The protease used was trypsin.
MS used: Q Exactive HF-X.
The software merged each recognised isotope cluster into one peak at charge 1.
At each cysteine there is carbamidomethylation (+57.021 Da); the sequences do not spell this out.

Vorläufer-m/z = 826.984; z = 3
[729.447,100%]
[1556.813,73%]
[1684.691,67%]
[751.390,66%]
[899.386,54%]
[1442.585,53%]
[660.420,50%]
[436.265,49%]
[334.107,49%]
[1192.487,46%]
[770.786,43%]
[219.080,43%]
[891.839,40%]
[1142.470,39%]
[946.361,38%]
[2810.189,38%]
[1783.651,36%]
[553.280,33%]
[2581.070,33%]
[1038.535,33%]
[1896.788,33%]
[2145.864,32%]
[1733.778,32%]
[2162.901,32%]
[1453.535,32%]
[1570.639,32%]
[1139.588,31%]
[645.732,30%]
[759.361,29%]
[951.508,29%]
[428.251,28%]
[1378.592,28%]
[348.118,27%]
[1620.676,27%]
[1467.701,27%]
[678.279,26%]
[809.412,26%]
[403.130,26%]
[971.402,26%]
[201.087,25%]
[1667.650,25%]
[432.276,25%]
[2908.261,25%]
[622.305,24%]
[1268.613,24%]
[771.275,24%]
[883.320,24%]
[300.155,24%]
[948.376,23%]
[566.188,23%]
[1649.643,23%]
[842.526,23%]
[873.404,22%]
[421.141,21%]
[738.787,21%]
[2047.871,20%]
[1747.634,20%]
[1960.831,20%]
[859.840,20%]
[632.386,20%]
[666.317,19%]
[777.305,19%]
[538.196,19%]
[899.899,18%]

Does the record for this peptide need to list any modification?
Yes. The peptide carries the following: oxidation on M12, phosphorylation on S16 and a heavy SILAC label on R23.

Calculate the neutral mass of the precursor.
Result 2477.930 Da; calc: (m/z − 1.00728) × 3.

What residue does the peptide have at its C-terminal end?
That is arginine (R).

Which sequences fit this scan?
* SMDSYLNQSYGM[+15.9949]DNHS[+79.9663]GGGGGSR[+6.0201]	0.98

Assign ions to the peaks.
b2 = 219.080; b3 = 334.107; b4-18 = 403.130; b4 = 421.141; y7 = 553.280; b5-18 = 566.188; y8-98 = 622.305; y13^2 = 645.732; y14-98^2 = 678.279; y15-64^2 = 738.787; y9-98 = 759.361; y15^2 = 770.786; y17-64^2 = 859.840; y10-98 = 873.404; y17-17^2 = 883.320; y17^2 = 891.839; y18-98^2 = 899.386; y18^2 = 948.376; y13-98 = 1192.487; y15-98 = 1442.585; y14 = 1453.535; y16-98 = 1570.639; y17-98 = 1684.691; y19-98 = 1960.831; y20-98 = 2047.871; y20 = 2145.864; y21-98 = 2162.901

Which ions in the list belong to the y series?
y7, y13, y14, y15, y17, y18 and y20.

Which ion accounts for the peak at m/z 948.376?
mz=948.376; ion=y18^2; description=the last 18 residues (LNQSYGMDNHSGGGGGSR), charge 2+

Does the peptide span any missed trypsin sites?
None were missed.